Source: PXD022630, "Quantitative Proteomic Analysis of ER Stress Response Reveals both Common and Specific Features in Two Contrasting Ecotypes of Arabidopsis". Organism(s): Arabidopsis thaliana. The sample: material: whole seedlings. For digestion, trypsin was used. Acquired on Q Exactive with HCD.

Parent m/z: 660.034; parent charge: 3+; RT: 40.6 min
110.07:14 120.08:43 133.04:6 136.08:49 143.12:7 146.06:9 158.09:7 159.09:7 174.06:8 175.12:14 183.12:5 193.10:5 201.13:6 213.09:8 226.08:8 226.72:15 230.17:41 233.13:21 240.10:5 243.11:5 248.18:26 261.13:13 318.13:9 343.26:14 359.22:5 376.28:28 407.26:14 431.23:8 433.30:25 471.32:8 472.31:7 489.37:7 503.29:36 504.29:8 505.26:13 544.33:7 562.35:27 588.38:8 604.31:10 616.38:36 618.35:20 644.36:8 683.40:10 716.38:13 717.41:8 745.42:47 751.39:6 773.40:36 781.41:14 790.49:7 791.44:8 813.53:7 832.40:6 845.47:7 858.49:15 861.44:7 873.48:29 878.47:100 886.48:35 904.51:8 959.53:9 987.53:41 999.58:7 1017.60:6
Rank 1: [+229.1629]-LC[+57.0215]LEQNIPYLGIC[+57.0215]R
Est. probability: 0.99
Formula: C84[13C]4H145N22[15N]O24S2
Calculated monoisotopic mass: 1977.0379 Da
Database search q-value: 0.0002
Measured neutral mass: 1977.080 Da
Stretches of unproven order: G11-C13
Assigned peaks: imm C(cam) (133.04), imm Y (136.08), y(1)-NH3 (158.09), y(1) (175.12), tag ion (230.17), PY-CO internal (233.13), QN internal (243.11), PY internal (261.13), y(2)-NH3 (318.13), b(1) (343.26), PYLG internal (431.23), b(2) (503.29), b(2) isotope (504.29), y(4) (505.26), PYLGI internal (544.33), a(3) (588.38), b(3) (616.38), y(5) (618.35), b(4) (745.42), y(6) (781.41), y(7)-NH3 (861.44), b(5) (873.48), y(7) (878.47), a(6) (959.53), b(6) (987.53)